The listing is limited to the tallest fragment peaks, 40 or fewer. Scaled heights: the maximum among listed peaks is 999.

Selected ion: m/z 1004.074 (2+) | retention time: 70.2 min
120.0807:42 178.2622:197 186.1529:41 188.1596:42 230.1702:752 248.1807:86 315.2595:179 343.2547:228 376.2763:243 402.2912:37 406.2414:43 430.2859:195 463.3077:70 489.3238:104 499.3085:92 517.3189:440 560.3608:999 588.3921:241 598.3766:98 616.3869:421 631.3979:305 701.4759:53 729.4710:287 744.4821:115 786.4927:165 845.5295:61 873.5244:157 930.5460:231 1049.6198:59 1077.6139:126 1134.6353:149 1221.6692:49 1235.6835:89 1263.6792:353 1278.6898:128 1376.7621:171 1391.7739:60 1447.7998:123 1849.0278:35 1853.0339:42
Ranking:
- [TMT6plex]-LSSVLGSGFGELAPSK[TMT6plex] (90%)
PTMs: a TMT 6/10/11-plex tag on the N-terminus and a TMT 6/10/11-plex tag on K16; Formula: C85[13C]8H153N19[15N]2O27; Bonds covered: 15 of 15; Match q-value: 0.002; Neutral mass: 2006.133 Da; Stretches of unproven order: none
Assigned peaks:
120.0807 → immonium F
230.1702 → intact tag
315.2595 → a1
343.2547 → b1
376.2763 → y1
402.2912 → a2
430.2859 → b2
463.3077 → y2
489.3238 → a3
499.3085 → b3-H2O
517.3189 → b3
560.3608 → y3
588.3921 → a4
598.3766 → b4-H2O
616.3869 → b4
631.3979 → y4
701.4759 → a5
729.4710 → b5
744.4821 → y5
786.4927 → b6
845.5295 → a7
873.5244 → b7
930.5460 → b8
1049.6198 → a9
1077.6139 → b9
1134.6353 → b10
1221.6692 → y10
1235.6835 → a11
1263.6792 → b11
1278.6898 → y11
1376.7621 → b12
1391.7739 → y12
1447.7998 → b13

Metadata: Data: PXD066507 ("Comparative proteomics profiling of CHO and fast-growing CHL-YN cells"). Sample origin: Cricetulus griseus. Sample conditions: tmt channels: CHO-K1-IgG cells, CHL-YN-IgG cells, lung tissue (triplicates); fraction: 24. Digest: trypsin. The measurements used Orbitrap Fusion Lumos as the mass spectrometer and HCD for fragmentation.